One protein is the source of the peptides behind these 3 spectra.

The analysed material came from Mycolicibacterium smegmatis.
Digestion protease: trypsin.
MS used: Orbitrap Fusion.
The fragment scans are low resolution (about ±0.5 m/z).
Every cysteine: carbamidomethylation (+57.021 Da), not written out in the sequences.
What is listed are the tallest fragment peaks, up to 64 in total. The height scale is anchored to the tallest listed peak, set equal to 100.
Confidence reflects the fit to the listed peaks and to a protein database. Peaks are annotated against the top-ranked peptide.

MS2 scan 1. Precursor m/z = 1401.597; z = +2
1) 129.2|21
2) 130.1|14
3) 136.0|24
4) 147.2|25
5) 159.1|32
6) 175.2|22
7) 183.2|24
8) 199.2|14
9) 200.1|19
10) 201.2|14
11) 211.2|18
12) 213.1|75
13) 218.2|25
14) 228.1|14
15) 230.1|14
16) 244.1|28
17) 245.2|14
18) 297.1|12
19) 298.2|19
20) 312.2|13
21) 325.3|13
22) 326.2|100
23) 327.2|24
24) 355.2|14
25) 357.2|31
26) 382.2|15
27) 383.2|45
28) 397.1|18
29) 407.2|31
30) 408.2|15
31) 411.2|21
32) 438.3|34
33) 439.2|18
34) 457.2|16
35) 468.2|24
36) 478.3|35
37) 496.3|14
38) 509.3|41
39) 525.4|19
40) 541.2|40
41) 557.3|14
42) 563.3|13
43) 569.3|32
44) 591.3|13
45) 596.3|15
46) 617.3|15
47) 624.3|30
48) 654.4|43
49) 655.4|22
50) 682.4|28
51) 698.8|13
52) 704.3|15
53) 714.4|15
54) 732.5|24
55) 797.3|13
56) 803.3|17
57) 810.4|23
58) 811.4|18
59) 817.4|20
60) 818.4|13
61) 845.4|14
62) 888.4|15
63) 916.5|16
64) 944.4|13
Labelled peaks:
326.2: b3
654.4: a6
509.3: y5
478.3: b5-H2O
438.3: y4
159.1: W immonium
624.3: y6
682.4: b6
147.2: y1
218.2: y2
136.0: Y immonium
468.2: a5
183.2: a2
810.4: y7
411.2: a4
817.4: a7
298.2: a3
200.1: y2-H2O
211.2: b2
916.5: b8
888.4: a8
496.3: b5
845.4: b7
Best match: LPDIGWYAPDGSEMTDEDWDAGYAK
Probability correct: 0.99
Other contenders: -

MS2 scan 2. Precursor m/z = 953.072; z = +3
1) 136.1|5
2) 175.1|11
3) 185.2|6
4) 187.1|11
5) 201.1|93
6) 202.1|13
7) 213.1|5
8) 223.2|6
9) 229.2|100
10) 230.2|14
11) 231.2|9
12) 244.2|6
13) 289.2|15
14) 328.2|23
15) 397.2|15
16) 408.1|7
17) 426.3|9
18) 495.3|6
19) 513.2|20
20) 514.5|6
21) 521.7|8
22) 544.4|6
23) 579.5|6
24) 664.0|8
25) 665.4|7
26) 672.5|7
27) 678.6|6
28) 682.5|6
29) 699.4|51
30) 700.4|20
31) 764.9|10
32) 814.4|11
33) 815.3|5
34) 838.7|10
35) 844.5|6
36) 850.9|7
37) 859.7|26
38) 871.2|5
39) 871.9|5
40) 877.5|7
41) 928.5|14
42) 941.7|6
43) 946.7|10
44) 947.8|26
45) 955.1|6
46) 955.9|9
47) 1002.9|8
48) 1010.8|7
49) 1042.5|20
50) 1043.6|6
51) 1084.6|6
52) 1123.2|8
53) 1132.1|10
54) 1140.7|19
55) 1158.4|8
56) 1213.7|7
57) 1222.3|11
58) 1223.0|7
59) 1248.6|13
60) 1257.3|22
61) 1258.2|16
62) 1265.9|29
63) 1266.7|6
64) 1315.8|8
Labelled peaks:
229.2: b2
201.1: a2
699.4: y6
1265.9: y22 2+
328.2: b3
513.2: y4
700.4: y6 M+1
1042.5: y9
1140.7: y20 2+
289.2: y2
397.2: b4-H2O
928.5: y8
1222.3: y21 2+
814.4: y7
175.1: y1
764.9: y14 2+
426.3: y3
521.7: y9 2+
672.5: y12 2+
850.9: b15 2+
665.4: b11 2+
1043.6: y9 M+1
495.3: y4-H2O
955.1: y17 2+
579.5: y10 2+
136.1: Y immonium
815.3: y7 M+1
Best match: DLVSYNEKHNEANGEDNNDGESHNR
Probability correct: 0.99
Other contenders: -

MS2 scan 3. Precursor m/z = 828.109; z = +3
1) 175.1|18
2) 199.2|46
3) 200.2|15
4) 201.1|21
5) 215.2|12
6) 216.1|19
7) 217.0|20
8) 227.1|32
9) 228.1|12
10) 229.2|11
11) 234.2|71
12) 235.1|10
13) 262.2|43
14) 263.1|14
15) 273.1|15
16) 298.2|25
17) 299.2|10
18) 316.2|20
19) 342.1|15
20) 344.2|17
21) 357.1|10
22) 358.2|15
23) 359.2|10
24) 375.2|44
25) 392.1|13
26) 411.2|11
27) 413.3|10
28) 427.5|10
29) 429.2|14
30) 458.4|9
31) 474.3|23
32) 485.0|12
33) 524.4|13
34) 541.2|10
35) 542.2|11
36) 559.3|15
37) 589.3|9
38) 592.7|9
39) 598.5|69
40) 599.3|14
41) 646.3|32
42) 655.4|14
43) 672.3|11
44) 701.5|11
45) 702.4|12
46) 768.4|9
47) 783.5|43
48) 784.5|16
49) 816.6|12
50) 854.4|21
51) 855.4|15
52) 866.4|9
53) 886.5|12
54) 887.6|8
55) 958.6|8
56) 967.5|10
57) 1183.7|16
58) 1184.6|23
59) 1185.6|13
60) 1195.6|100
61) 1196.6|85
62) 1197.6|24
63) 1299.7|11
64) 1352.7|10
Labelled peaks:
1195.6: y11
1196.6: y11 M+1
234.2: a2
598.5: y11 2+
375.2: b3
262.2: b2
783.5: y7
646.3: y6
474.3: y4
1184.6: y22 2+
854.4: y8
175.1: y1
784.5: y7 M+1
358.2: b3-NH3
559.3: b5-H2O
855.4: y8 M+1
215.2: y2-NH3
672.3: b6-H2O
967.5: y9
357.1: b3-H2O
589.3: y5
458.4: b4-H2O
Best match: NFITTLLLSQGVPMLAHGDELGR
Probability correct: 0.99
Other contenders: -

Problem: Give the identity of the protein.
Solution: Glycogen debranching enzyme GlgX (glgX, I7GFV2).

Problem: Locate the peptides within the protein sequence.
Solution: DLVSYNEKHNEANGEDNNDGESHNR (461-485), NFITTLLLSQGVPMLAHGDELGR (510-532), LPDIGWYAPDGSEMTDEDWDAGYAK (595-619).

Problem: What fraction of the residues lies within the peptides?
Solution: Sequence coverage: 73/705 residues, 10%.